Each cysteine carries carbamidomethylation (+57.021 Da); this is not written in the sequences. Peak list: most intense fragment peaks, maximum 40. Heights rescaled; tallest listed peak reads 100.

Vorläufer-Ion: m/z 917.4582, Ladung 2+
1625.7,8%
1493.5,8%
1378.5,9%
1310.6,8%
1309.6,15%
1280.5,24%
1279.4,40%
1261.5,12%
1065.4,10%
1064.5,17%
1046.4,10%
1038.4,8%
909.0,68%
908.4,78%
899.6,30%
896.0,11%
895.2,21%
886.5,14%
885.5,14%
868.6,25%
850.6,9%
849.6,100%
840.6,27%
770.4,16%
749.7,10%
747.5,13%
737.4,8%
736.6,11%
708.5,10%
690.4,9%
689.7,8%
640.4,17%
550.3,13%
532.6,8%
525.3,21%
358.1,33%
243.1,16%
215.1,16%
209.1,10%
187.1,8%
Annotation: no assignments
Proposed sequence: unassigned
Measured neutral mass: 1832.902 Da

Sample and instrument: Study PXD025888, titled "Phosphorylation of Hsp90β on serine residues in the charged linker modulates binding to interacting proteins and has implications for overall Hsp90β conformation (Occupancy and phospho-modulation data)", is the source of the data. The sample was sourced from Homo sapiens. The data come from Orbitrap Fusion. Low-resolution MS/MS; allow 0.5 m/z on fragment masses.